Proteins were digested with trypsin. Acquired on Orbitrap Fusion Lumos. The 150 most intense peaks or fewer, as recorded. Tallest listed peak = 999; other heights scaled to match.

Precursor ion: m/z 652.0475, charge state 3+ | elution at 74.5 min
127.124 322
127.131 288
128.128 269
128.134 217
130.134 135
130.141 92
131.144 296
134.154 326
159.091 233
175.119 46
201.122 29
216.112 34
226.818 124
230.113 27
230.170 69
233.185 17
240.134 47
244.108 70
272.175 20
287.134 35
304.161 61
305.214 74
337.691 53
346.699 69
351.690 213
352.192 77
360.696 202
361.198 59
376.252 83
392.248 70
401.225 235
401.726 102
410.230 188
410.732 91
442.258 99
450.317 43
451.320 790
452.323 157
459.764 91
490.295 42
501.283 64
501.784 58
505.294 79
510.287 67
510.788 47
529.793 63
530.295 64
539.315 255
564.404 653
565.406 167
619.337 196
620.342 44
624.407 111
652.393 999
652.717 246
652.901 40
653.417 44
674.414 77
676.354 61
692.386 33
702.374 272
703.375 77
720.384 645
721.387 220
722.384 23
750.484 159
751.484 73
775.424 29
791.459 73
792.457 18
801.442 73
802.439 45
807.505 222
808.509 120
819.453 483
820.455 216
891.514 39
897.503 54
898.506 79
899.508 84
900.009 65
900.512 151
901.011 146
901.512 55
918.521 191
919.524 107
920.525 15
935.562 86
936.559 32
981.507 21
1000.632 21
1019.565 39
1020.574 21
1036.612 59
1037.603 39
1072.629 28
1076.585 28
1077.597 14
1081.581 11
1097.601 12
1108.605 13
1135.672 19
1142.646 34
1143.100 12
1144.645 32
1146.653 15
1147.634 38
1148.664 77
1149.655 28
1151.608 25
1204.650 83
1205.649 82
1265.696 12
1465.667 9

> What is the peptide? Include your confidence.
(tmtpro)-AENTVVTGAGWLK(tmtpro) (prob. 99%)

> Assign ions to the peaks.
451.320	y1
564.404	y2
750.484	y3
807.505	y4
935.562	y6
1036.612	y7
1135.672	y8
376.252	b1
505.294	b2
619.337	b3
720.384	b4
819.453	b5
918.521	b6
1019.565	b7
1076.585	b8
1147.634	b9
1204.650	b10
702.374	b4-H2O
801.442	b5-H2O
900.512	b6-H2O
692.386	a4
791.459	a5
201.122	int(TV)
216.112	int(GW-CO)
230.113	int(TGA)
244.108	int(GW)
287.134	int(TGAG)
159.091	Imm-W
305.214	whole tag
127.124	tag reporter
127.131	tag reporter
128.128	tag reporter
128.134	tag reporter
130.134	tag reporter
130.141	tag reporter
131.144	tag reporter
134.154	tag reporter
452.323	y1 M+1
565.406	y2 M+1
620.342	b3 M+1
703.375	b4-H2O M+1
721.387	b4 M+1
722.384	b4 M+2
751.484	y3 M+1
792.457	a5 M+1
802.439	b5-H2O M+1
808.509	y4 M+1
820.455	b5 M+1
901.512	b6-H2O M+1
919.524	b6 M+1
920.525	b6 M+2
936.559	y6 M+1
1020.574	b7 M+1
1077.597	b8 M+1
1205.649	b10 M+1

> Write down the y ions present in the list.
y1, y2, y3, y4, y6, y7 and y8.

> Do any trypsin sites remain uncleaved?
No.

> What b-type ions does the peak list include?
b1, b2, b3, b4, b5, b6, b7, b8, b9 and b10.

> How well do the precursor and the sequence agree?
The calculated m/z comes out at 652.0466, for an error of +1.3 ppm.